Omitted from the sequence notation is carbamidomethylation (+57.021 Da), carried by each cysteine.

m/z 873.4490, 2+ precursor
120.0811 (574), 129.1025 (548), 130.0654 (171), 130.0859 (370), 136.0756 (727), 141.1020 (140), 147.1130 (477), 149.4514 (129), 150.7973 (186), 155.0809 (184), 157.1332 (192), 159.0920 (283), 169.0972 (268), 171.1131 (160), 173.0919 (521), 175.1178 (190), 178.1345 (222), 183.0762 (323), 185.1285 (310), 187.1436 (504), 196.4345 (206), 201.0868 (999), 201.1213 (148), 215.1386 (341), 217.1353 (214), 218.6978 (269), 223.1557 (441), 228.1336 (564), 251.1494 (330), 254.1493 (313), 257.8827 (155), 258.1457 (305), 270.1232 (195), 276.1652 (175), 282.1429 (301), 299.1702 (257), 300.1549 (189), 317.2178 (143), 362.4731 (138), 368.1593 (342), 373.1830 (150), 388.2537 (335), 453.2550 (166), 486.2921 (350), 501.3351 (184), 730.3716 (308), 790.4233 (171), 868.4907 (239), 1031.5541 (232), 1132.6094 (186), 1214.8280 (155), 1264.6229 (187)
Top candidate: EAVQWTYFGYLAAVK (0.99)
Chemical formula: C85H120N18O22 | Calculated mass: 1744.8825 Da | Error: +0.6 ppm | Explained intensity: 56% | Cleavages seen: 9 of 14 | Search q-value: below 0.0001 | Source protein: Formate acetyltransferase (pflB, B4EV98) | Measured neutral mass: 1744.883 Da | Order taken from the database: E1-A2, Q4-W5, F8-Y10, A13-V14
Ions assigned:
b2 201.0868
imm(Y) 136.0756
imm(F) 120.0811
internal VQ 228.1336
y1-H2O 129.1025
a2 173.0919
y1 147.1130
y1-NH3 130.0859
internal YFG 368.1593
y4 388.2537
b2-H2O 183.0762
internal LA 185.1285
b3-H2O 282.1429
imm(W) 159.0920
internal AVQ 299.1702
y8 868.4907
y9 1031.5541
internal LA-CO 157.1332
b3 300.1549
y10 1132.6094
y5 501.3351
internal AV 171.1131
y3 317.2178

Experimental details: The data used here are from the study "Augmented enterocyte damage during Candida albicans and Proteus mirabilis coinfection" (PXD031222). The study's record names Candida albicans and Proteus mirabilis HI4320. Conditions of this sample: strain: HI4320; medium: KBM cell culture medium; treatment: none (unconditioned medium); time: 5 h. The sample was digested using trypsin. What were the spectra measured on? Q Exactive HF.